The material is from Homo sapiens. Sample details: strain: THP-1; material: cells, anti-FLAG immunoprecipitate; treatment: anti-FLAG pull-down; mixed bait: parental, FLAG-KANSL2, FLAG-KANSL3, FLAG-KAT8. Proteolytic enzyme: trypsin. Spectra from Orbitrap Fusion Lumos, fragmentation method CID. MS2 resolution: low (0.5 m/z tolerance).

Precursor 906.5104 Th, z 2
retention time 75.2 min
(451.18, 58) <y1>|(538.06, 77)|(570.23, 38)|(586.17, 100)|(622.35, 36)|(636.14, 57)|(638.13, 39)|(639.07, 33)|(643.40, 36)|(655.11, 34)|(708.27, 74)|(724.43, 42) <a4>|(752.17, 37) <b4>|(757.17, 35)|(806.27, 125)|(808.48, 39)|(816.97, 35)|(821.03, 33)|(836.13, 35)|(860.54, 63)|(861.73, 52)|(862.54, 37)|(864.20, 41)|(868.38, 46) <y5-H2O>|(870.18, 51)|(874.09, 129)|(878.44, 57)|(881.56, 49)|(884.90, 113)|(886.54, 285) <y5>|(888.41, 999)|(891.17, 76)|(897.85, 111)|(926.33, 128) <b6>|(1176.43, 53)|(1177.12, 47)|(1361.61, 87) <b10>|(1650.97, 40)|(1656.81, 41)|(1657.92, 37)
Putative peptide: [TMTpro]-ENGFSSPPQIK[TMTpro] (90%)
Elemental formula: C69[13C]14H132N16[15N]4O24
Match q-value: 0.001
From protein: DNA topoisomerase 1 (TOP1, P11387)
Protein positions: 107-117
Measured neutral mass: 1811.006 Da